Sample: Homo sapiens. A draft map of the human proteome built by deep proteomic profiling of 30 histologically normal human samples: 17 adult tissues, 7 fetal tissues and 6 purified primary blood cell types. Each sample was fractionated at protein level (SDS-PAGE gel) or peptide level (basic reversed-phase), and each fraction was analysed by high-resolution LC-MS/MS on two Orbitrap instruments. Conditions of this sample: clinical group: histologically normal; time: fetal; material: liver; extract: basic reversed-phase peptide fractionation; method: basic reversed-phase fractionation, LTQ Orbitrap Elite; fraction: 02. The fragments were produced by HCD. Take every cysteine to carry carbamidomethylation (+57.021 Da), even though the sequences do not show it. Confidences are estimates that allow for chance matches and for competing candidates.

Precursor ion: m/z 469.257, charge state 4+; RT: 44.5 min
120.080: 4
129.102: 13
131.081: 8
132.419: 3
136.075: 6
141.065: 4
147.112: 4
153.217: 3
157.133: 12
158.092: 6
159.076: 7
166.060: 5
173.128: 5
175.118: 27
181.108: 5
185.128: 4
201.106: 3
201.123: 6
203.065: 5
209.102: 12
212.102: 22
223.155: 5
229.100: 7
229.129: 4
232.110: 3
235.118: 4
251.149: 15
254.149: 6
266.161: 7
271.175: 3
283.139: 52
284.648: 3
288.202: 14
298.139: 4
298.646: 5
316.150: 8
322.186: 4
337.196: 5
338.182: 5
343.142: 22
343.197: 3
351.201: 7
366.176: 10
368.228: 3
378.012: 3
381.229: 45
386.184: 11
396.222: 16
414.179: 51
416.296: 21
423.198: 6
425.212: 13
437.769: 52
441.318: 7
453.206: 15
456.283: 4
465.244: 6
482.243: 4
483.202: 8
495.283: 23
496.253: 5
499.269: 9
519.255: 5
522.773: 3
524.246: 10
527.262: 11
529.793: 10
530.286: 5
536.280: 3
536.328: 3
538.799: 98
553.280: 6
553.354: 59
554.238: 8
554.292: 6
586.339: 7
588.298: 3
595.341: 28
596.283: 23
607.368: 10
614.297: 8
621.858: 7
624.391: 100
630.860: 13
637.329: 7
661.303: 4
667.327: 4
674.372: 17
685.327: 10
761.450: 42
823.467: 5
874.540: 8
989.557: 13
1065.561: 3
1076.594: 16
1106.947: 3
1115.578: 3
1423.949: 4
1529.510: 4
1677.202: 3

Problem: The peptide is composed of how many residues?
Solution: Residue count: 17.

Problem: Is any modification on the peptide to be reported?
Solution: None.

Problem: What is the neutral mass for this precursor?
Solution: 1872.999 Da [(m/z − 1.00728) × 4].

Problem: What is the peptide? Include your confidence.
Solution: MPNALSALSDLHAHKLR
Certainty: 0.98

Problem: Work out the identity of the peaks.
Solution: 131.081 is SA-CO internal; 141.065 is SA-H2O internal; 157.133 is AL-CO internal; 158.092 is y1-NH3; 159.076 is SA internal; 173.128 is LS-CO internal; 175.118 is y1; 181.108 is HA-CO internal; 185.128 is AL internal; 201.106 is a2; 201.123 is LS internal; 203.065 is SD internal; 209.102 is HA internal; 212.102 is PN internal; 223.155 is LH-CO internal; 229.100 is b2; 251.149 is LH internal; 266.161 is HK internal; 271.175 is y2-NH3; 283.139 is PNA internal; 288.202 is y2; 298.139 is LSD-H2O internal; 316.150 is LSD internal; 322.186 is LHA internal; 337.196 is AHK internal; 343.142 is b3; 343.197 is ALSA internal; 366.176 is DLH internal; 381.229 is y6++; 386.184 is a4; 396.222 is PNAL internal; 414.179 is b4; 416.296 is y3; 437.769 is y7++; 453.206 is SDLH internal; 495.283 is y8++; 499.269 is a5; 527.262 is b5; 529.793 is y9-H2O++; 530.286 is y9-NH3++; 536.328 is y4-NH3; 538.799 is y9++; 553.354 is y4; 554.292 is PNALSA internal; 586.339 is y10-H2O++; 595.341 is y10++; 596.283 is b6-H2O; 607.368 is y5-NH3; 614.297 is b6; 621.858 is y11-H2O++; 624.391 is y5; 630.860 is y11++; 667.327 is b7-H2O; 674.372 is y12++; 685.327 is b7; 761.450 is y6; 874.540 is y7; 989.557 is y8; 1076.594 is y9

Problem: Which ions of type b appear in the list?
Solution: b2, b3, b4, b5, b6 and b7.

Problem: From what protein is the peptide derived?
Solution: Hemoglobin subunit alpha (HBA1, P69905), residues 77 to 93.